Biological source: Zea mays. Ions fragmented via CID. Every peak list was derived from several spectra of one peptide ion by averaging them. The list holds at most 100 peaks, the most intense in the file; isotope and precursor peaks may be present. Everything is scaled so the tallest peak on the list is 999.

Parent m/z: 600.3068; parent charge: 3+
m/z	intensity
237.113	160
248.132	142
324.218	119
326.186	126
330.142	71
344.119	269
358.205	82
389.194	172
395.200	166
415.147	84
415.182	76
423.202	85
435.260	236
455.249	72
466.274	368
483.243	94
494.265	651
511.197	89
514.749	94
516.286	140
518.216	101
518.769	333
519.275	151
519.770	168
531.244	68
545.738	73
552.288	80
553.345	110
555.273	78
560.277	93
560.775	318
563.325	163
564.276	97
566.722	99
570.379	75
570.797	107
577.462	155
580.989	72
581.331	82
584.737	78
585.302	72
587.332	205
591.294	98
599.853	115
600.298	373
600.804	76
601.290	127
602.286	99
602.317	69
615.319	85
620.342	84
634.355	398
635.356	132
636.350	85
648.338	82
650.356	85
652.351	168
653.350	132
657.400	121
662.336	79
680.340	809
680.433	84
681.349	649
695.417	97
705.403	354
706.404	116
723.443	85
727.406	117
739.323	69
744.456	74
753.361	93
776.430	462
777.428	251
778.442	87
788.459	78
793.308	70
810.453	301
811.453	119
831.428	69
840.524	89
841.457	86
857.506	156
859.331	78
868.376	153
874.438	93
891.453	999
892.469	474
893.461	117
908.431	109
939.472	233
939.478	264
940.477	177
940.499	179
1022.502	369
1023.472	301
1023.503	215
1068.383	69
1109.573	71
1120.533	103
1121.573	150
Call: HLSGVWPMDAAAQFIR
Confidence: 0.99
Explained intensity: 53%
Bonds covered: 11 of 15
Annotation: 891.453 is y8, 680.340 is b6, 494.265 is b5, 681.349 is b6 iso1, 892.469 is y8 iso1, 776.430 is y7, 634.355 is y5, 600.298 is p+++, 1022.502 is y9, 466.274 is a5, 705.403 is y6, 1023.472 is b9, 344.119 is internal-PMD, 777.428 is y7 iso1, 435.260 is y3, 1023.503 is y9 iso1, 389.194 is b7++, 652.351 is a6, 395.200 is b4, 563.325 is y4, 635.356 is y5 iso1, 653.350 is a6 iso1, 893.461 is y8 iso2, 706.404 is y6 iso1, 908.431 is b8, 560.277 is y10++, 874.438 is y8-NH3, 778.442 is y7 iso2, 636.350 is y5 iso2, 662.336 is b6-H2O, 831.428 is y15++